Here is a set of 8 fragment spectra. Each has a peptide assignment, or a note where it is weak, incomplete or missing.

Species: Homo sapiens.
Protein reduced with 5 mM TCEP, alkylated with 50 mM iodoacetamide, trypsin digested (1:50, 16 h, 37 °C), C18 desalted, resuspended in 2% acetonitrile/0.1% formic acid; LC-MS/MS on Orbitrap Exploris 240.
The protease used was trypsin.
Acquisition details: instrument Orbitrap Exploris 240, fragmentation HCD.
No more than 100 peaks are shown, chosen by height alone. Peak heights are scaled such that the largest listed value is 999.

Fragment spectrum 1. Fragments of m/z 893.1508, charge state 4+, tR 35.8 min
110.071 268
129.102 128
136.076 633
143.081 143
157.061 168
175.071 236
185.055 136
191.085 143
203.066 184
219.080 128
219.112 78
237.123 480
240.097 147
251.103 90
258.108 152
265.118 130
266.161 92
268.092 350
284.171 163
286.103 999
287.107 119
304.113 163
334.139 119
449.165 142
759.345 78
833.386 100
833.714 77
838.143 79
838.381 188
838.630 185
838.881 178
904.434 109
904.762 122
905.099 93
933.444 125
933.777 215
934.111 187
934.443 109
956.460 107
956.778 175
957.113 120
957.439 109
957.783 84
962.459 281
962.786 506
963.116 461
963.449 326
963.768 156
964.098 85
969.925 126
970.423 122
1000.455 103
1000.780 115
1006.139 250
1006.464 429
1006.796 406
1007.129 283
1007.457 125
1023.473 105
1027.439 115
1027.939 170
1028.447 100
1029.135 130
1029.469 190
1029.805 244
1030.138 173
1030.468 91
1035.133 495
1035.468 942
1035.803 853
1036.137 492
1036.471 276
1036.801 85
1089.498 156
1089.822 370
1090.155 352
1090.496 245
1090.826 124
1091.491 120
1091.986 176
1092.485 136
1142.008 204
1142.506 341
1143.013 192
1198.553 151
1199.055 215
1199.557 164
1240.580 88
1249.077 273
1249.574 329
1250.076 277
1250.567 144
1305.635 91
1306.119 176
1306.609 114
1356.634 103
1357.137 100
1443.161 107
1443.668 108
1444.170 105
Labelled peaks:
284.171,y2
759.345,y6
1023.473,y8
969.925,y15^2
1027.439,y16^2
1142.008,y18^2
1198.553,y19^2
1249.077,y20^2
1305.635,y21^2
904.434,y22^3
933.444,y23^3
1443.161,y24^2
962.459,y24^3
1006.139,y25^3
1035.133,y26^3
1089.498,y27^3
203.066,b2
304.113,b3
129.102,y1-H2O
266.161,y2-H2O
1240.580,y20-NH3^2
185.055,b2-H2O
286.103,b3-H2O
449.165,b4-H2O
175.071,a2
191.085,internal SM-CO
219.080,internal SM
237.123,internal TY-CO
251.103,internal YS
265.118,internal TY
110.071,imm. H
136.076,imm. Y
287.107,b3-H2O iso1
904.762,y22^3 iso1
905.099,y22^3 iso2
933.777,y23^3 iso1
934.111,y23^3 iso2
934.443,y23^3 iso3
962.786,y24^3 iso1
963.116,y24^3 iso2
963.449,y24^3 iso3
970.423,y15^2 iso1
1027.939,y16^2 iso1
1028.447,y16^2 iso2
1035.468,y26^3 iso1
1035.803,y26^3 iso2
1036.137,y26^3 iso3
1142.506,y18^2 iso1
1143.013,y18^2 iso2
1199.055,y19^2 iso1
1199.557,y19^2 iso2
1249.574,y20^2 iso1
1250.076,y20^2 iso2
1250.567,y20^2 iso3
1443.668,y24^2 iso1
1444.170,y24^2 iso2
ID: DSTYSMSSTLTLTKDEYERHNSYTC(cam)E(me)ATHK (0.75) or DSTYSMSSTLTLTKDEYER(me)HNSYTC(cam)EATHK (0.10)

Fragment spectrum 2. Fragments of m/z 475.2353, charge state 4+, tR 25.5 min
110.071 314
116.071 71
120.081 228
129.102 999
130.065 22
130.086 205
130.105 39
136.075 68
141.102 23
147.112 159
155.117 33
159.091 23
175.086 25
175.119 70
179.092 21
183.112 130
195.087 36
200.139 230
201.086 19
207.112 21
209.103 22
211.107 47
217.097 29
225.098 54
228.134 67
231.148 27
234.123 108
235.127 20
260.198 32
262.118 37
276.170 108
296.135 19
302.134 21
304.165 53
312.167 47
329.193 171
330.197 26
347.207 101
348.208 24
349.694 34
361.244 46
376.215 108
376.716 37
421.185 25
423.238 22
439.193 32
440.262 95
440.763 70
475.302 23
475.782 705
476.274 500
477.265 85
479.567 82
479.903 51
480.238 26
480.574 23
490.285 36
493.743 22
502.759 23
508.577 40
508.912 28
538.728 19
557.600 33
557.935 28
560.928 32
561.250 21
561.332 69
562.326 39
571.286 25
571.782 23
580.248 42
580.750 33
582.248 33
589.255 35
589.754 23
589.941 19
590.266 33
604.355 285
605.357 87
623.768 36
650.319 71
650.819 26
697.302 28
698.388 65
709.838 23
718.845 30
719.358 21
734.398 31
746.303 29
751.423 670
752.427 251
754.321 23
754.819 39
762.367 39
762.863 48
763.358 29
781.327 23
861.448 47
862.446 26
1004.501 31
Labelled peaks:
147.112,y1
260.198,y2
361.244,y3
490.285,y4
561.332,y5
698.388,y6
349.694,y6^2
861.448,y7
1004.501,y8
502.759,y8^2
571.286,y9^2
650.319,y11^2
718.845,y12^2
479.567,y12^3
762.367,y13^2
508.577,y13^3
557.600,y14^3
228.134,b2
129.102,y1-H2O
130.086,y1-NH3
493.743,y8-H2O^2
709.838,y12-H2O^2
211.107,b2-NH3
200.139,a2
347.207,a3
296.135,internal HGT
302.134,internal AET
439.193,internal GTHE(me)
110.071,imm. H
120.081,imm. F
136.075,imm. Y
130.105,y1-H2O iso1
348.208,a3 iso1
479.903,y12^3 iso1
480.238,y12^3 iso2
480.574,y12^3 iso3
508.912,y13^3 iso1
557.935,y14^3 iso1
571.782,y9^2 iso1
650.819,y11^2 iso1
762.863,y13^2 iso1
763.358,y13^2 iso2
862.446,y7 iso1
ID: LNFSHGTHE(me)YHAETIK (0.90)
PTMs: methylation on E9; Order taken from the database: L1-N2, G6-T7

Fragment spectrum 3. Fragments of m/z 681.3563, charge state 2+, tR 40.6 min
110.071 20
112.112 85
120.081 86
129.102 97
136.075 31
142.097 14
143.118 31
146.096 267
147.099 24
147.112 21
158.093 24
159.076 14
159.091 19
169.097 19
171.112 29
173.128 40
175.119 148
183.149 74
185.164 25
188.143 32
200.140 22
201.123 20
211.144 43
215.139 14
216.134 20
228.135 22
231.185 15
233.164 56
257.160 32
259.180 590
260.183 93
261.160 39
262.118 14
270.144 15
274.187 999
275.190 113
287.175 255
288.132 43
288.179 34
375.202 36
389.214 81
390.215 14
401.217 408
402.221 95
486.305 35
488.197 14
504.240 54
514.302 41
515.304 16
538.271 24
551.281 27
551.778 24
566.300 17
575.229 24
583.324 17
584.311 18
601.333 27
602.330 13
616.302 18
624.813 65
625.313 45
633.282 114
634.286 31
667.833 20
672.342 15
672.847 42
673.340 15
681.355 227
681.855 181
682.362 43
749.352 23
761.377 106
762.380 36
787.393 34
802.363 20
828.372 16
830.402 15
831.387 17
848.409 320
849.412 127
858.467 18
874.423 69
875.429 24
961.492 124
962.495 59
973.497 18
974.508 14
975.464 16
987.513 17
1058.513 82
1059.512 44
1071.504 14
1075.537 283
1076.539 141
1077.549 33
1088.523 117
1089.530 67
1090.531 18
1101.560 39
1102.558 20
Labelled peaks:
175.119,y1
274.187,y2
389.214,y3
504.240,y4
633.282,y5
761.377,y6
848.409,y7
961.492,y8
1075.537,y9
538.271,y9^2
287.175,b2
401.217,b3
514.302,b4
601.333,b5
858.467,b7
973.497,b8
1088.523,b9
158.093,y1-NH3
257.160,y2-NH3
830.402,y7-H2O
831.387,y7-NH3
1058.513,y9-NH3
583.324,b5-H2O
584.311,b5-NH3
1071.504,b9-NH3
112.112,a1
259.180,a2
486.305,a4
672.847,parent-NH3^2
681.355,parent^2
173.128,internal LS-CO
200.140,internal NL-CO
201.123,internal LS
216.134,internal SK
228.135,internal NL
262.118,internal FN
375.202,internal FNL
488.197,internal KEDD
120.081,imm. F
260.183,a2 iso1
275.190,y2 iso1
288.179,b2 iso1
390.215,y3 iso1
402.221,b3 iso1
515.304,b4 iso1
634.286,y5 iso1
681.855,parent^2 iso1
682.362,parent^2 iso2
762.380,y6 iso1
849.412,y7 iso1
962.495,y8 iso1
974.508,b8 iso1
1059.512,y9-NH3 iso1
1076.539,y9 iso1
1077.549,y9 iso2
1089.530,b9 iso1
1090.531,b9 iso2
ID: (+26)-LFNLSKEDDVR (0.75)

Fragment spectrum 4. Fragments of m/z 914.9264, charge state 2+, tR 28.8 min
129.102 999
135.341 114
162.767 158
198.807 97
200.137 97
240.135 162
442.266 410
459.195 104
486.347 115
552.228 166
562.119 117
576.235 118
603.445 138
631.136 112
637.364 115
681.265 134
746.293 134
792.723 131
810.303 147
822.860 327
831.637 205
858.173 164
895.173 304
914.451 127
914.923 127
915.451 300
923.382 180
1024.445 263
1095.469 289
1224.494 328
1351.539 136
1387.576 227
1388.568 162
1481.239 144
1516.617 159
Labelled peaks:
552.228,y4
681.265,y5
810.303,y6
923.382,y7
1024.445,y8
1095.469,y9
1224.494,y10
1387.576,y11
1516.617,y12
822.860,y13^2
442.266,b4
129.102,y1-H2O
200.137,y2-H2O
914.923,parent^2
1388.568,y11 iso1
ID: LAKEYEATLEEC(pam)C(cam)AK (0.75)

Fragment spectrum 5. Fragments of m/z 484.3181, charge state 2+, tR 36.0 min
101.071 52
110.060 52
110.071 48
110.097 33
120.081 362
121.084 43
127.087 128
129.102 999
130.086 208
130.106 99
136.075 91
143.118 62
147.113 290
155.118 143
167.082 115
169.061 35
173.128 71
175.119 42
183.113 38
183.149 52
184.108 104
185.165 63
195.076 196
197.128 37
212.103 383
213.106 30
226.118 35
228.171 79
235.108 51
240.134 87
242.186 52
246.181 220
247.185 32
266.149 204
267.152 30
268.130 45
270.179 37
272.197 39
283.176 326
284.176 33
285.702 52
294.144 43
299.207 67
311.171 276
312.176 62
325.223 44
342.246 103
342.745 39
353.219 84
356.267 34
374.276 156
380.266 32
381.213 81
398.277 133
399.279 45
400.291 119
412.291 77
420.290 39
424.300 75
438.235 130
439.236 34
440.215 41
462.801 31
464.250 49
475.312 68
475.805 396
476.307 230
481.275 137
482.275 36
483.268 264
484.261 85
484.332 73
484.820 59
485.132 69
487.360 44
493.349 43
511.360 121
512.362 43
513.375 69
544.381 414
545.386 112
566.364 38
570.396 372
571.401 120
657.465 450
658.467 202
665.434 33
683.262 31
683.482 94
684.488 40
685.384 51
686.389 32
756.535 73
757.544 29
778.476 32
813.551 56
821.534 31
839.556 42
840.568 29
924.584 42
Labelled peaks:
147.113,y1
246.181,y2
374.276,y3
487.360,y4
544.381,y5
657.465,y6
756.535,y7
813.551,y8
212.103,b2
311.171,b3
481.275,b5
129.102,y1-H2O
130.086,y1-NH3
228.171,y2-H2O
356.267,y3-H2O
195.076,b2-NH3
294.144,b3-NH3
464.250,b5-NH3
353.219,b7-NH3^2
127.087,a1
184.108,a2
283.176,a3
475.312,parent-H2O^2
475.805,parent-NH3^2
242.186,internal IK
270.179,internal GVL
299.207,internal GIK
398.277,internal GIKV
412.291,internal LGIK
101.071,imm. Q
130.106,y1-H2O iso1
213.106,b2 iso1
247.185,y2 iso1
312.176,b3 iso1
399.279,internal GIKV iso1
476.307,parent-NH3^2 iso1
482.275,b5 iso1
545.386,y5 iso1
658.467,y6 iso1
757.544,y7 iso1
ID: (+26)-QGVLGIKVK (0.80)

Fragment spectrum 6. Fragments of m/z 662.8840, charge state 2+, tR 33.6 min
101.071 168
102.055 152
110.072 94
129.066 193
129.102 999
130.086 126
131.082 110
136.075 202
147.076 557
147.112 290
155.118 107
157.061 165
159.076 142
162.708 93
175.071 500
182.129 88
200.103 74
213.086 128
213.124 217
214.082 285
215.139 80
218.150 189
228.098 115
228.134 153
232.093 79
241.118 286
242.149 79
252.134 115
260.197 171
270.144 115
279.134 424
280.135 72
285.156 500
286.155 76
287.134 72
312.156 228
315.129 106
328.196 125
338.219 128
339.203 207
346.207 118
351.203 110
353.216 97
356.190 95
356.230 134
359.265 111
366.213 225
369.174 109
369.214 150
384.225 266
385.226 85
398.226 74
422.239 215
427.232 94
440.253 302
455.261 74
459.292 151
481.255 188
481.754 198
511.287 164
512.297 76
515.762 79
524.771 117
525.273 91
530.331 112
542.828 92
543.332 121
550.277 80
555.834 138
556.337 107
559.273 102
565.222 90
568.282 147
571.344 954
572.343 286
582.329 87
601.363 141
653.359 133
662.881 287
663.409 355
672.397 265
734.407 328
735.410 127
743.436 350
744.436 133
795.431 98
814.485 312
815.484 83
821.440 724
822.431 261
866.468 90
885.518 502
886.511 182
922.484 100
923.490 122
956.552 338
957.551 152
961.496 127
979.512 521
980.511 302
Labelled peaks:
147.112,y1
218.150,y2
346.207,y3
459.292,y4
530.331,y5
601.363,y6
672.397,y7
743.436,y8
814.485,y9
885.518,y10
956.552,y11
542.828,y12^2
241.118,b2
369.214,b3
440.253,b4
511.287,b5
582.329,b6
653.359,b7
795.431,b9
398.226,b9^2
866.468,b10
129.102,y1-H2O
130.086,y1-NH3
328.196,y7-NH3^2
351.203,b3-H2O
422.239,b4-H2O
213.124,a2
662.881,parent^2
285.156,internal AAAA
384.225,internal AALQ
101.071,imm. Q
385.226,internal AALQ iso1
543.332,y12^2 iso1
744.436,y8 iso1
815.484,y9 iso1
957.551,y11 iso1
ID: (+26)-VDKAAAAAAALQAK (0.85)
PTMs: an acetaldehyde adduct on the N-terminus; Order taken from the database: V1-D2

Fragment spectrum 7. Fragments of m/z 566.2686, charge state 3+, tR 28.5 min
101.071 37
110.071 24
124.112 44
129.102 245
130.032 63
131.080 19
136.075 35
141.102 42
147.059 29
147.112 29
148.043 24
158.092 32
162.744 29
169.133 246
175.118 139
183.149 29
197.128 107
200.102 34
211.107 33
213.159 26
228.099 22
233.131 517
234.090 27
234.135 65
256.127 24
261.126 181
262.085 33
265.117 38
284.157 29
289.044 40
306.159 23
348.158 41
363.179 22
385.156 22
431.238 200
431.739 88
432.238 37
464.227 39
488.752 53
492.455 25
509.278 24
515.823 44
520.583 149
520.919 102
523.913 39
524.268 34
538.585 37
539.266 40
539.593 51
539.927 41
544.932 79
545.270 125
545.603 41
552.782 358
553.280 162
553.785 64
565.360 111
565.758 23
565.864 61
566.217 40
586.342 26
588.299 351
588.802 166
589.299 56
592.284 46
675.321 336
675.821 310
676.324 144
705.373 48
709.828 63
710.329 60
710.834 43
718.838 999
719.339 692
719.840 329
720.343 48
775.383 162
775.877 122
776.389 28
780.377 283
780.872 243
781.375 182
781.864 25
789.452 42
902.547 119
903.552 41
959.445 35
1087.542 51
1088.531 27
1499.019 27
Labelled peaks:
175.118,y1
306.159,y2
363.179,y3
464.227,y4
592.284,y5
705.373,y6
431.238,y7^2
488.752,y8^2
524.268,y9^2
552.782,y10^2
588.299,y11^2
675.321,y12^2
718.838,y13^2
775.383,y14^2
261.126,b2
348.158,b3
158.092,y1-NH3
709.828,y13-H2O^2
197.128,b2-CH4SO
284.157,b3-CH4SO
233.131,a2
544.932,parent-CH4SO^3
200.102,internal AGA
234.090,internal SC(pam)-CO
262.085,internal SC(pam)
101.071,imm. Q
234.135,a2 iso1
431.739,y7^2 iso1
432.238,y7^2 iso2
545.270,parent-CH4SO^3 iso1
545.603,parent-CH4SO^3 iso2
553.280,y10^2 iso1
553.785,y10^2 iso2
588.802,y11^2 iso1
589.299,y11^2 iso2
675.821,y12^2 iso1
676.324,y12^2 iso2
710.329,y13-H2O^2 iso1
710.834,y13-H2O^2 iso2
719.339,y13^2 iso1
719.840,y13^2 iso2
720.343,y13^2 iso3
775.877,y14^2 iso1
ID: M(ox)LSC(pam)AGADRLQTGMR (0.90)
PTMs: oxidation on M1 and propionamide on C4; Order taken from the database: none

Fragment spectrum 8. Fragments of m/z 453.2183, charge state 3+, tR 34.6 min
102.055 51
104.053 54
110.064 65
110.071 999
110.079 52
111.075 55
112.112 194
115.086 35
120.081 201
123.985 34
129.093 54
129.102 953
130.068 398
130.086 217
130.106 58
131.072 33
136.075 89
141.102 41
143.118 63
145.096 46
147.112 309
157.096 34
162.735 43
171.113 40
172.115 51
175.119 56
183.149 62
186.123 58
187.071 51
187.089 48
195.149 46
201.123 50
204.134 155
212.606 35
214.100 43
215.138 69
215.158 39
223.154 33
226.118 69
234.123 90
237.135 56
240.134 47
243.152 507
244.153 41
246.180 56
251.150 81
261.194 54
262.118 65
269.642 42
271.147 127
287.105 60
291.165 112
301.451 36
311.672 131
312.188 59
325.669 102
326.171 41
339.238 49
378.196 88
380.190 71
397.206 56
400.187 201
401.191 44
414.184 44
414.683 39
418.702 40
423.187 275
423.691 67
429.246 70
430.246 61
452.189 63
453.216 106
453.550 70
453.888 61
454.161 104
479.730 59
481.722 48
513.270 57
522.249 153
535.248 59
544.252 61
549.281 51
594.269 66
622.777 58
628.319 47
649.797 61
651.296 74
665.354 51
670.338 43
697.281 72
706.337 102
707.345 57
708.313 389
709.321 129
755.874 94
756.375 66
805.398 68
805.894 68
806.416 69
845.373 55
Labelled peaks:
147.112,y1
204.134,y2
291.165,y3
378.196,y4
522.249,y6
651.296,y7
708.313,y8
845.373,y9
423.187,y9^2
479.730,y10^2
544.252,y11^2
271.147,b2
400.187,b3
513.270,b4
325.669,b5^2
418.702,b7^2
129.102,y1-H2O
130.086,y1-NH3
186.123,y2-H2O
414.184,y9-H2O^2
535.248,y11-H2O^2
481.722,b9-H2O^2
112.112,a1
243.152,a2
453.216,parent^3
187.071,internal GE
223.154,internal LH-CO
251.150,internal LH
380.190,internal ELH
102.055,imm. E
104.053,imm. M
110.071,imm. H
111.075,imm. H iso1
130.106,y1-H2O iso1
244.153,a2 iso1
326.171,b5^2 iso1
401.191,b3 iso1
414.683,y9-H2O^2 iso1
423.691,y9^2 iso1
453.550,parent^3 iso1
453.888,parent^3 iso2
709.321,y8 iso1
ID: (+26)-LMELHGEGSSSGK (0.85)
PTMs: an acetaldehyde adduct on the N-terminus; Order taken from the database: L1-M2, G8-S9